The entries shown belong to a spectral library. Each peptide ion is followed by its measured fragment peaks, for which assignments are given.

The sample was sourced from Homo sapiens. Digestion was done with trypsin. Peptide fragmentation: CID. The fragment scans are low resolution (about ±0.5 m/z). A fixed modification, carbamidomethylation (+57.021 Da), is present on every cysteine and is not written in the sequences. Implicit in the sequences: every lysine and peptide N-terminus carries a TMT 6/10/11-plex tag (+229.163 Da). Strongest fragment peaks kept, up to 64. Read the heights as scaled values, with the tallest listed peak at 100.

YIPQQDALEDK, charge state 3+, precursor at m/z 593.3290
230.07/1
243.16/1
315.13/1
358.14/3
366.50/1
367.31/5 [y(4)²⁺]
375.62/2
376.33/15 [y(1)]
377.37/2 [y(1) isotope]
402.79/2
430.39/5 [b(5)²⁺]
460.48/2
469.19/3
473.24/3 [y(2)-H2O]
478.51/1
487.91/20 [b(6)²⁺]
489.20/1
490.58/6
491.35/45 [y(2)]
492.28/7 [y(2) isotope]
501.68/2
506.36/23 [b(2)]
507.36/5 [b(2) isotope]
514.65/3
515.42/2
522.54/1
523.43/100 [b(7)²⁺]
525.01/1
537.50/4
540.27/2
556.92/4
571.37/2
580.00/89 [b(8)²⁺]
581.80/5
584.96/2
587.45/4
602.25/5 [y(3)-H2O]
603.29/2
619.14/2
620.35/54 [y(3)]
621.40/9 [y(3) isotope]
622.51/2
635.13/3
635.92/2
637.05/4 [y(9)²⁺]
644.43/33 [b(9)²⁺]
645.62/2
701.89/5 [b(10)²⁺]
715.40/2
731.38/7 [b(4)]
732.43/2 [b(4) isotope]
733.39/13 [y(4)]
734.40/3 [y(4) isotope]
782.29/5
783.19/2
804.47/2 [y(5)]
859.39/2 [b(5)]
897.39/3
919.35/1
974.47/3 [b(6)]
975.51/2 [b(6) isotope]
1029.47/1
1045.55/9 [b(7)]
1046.73/4 [b(7) isotope]
ID confidence: 0.99

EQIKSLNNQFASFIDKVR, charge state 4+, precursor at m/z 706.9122
230.16/3
316.42/11 [y(3)²⁺]
359.23/2
376.32/2
457.25/2
479.46/7 [b(4)²⁺]
487.23/3 [b(2)]
504.02/2
505.43/3
514.01/2
523.05/5 [b(5)²⁺]
547.63/2
554.50/2
565.59/4
572.30/1
579.68/9 [b(6)²⁺]
583.13/2
600.42/2
631.44/1
636.65/8
656.53/4 [y(9)²⁺]
663.22/4
686.17/2
691.25/4
693.66/4
695.33/2
698.00/3
698.81/3
712.06/1
742.74/4
743.94/2
746.37/2 [y(4)]
757.77/13 [b(9)²⁺]
777.53/2 [y(11)²⁺]
780.37/5
808.86/2
817.64/4
822.78/5
823.56/4
830.93/3 [b(10)²⁺]
832.03/3
834.27/3
834.95/4
851.27/5
852.04/2
859.65/3 [y(5)]
860.61/3
866.46/14 [b(11)²⁺]
874.98/3
878.79/4
884.75/29
890.62/100 [y(13)²⁺]
892.39/3
901.53/5
910.41/5
934.98/4
974.99/3
983.51/2
1093.78/2 [y(7)]
1097.77/6 [b(15)²⁺]
1098.70/7
1165.73/2
1255.68/2
1259.30/2
ID confidence: 0.99

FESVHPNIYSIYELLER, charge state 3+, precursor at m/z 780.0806
415.22/21 [b(5)²⁺]
417.04/9 [y(3)]
460.23/7
520.68/21 [b(7)²⁺]
521.36/35
530.41/18 [y(4)]
563.21/31
563.92/18
564.98/8
568.41/6 [b(8)-H2O²⁺]
575.12/16 [b(3)-H2O]
577.32/66 [b(8)²⁺]
578.41/12
642.19/9 [y(5)-NH3]
644.62/7
646.11/10
647.25/7
658.57/17 [b(9)²⁺]
659.40/40 [y(5)]
664.37/15 [a(4)]
674.21/10 [b(4)-H2O]
678.44/9
692.23/48 [b(4)]
693.11/14 [b(4) isotope]
693.84/36
743.38/7
745.18/9
746.19/13
746.86/7
750.40/47
755.86/72 [y(12)²⁺]
759.63/16
801.52/9
802.41/9
822.27/32 [y(6)]
823.41/30
829.41/100 [b(5)]
830.48/64 [b(5) isotope]
831.39/14
832.49/7
840.26/11 [b(12)²⁺]
841.16/13
917.04/9 [y(15)²⁺]
935.51/8 [y(7)]
936.61/9
961.33/14 [b(14)²⁺]
962.27/7
982.51/9
1004.43/9
1011.50/7
1018.68/14
1022.36/36 [y(8)]
1023.68/45
1092.37/8
1185.44/39 [y(9)]
1186.14/7
1186.83/46
1188.59/8
1298.81/11 [y(10)]
1299.72/23
1412.83/7 [y(11)]
1509.85/16 [y(12)]
1510.88/25
1511.82/12
ID confidence: 0.99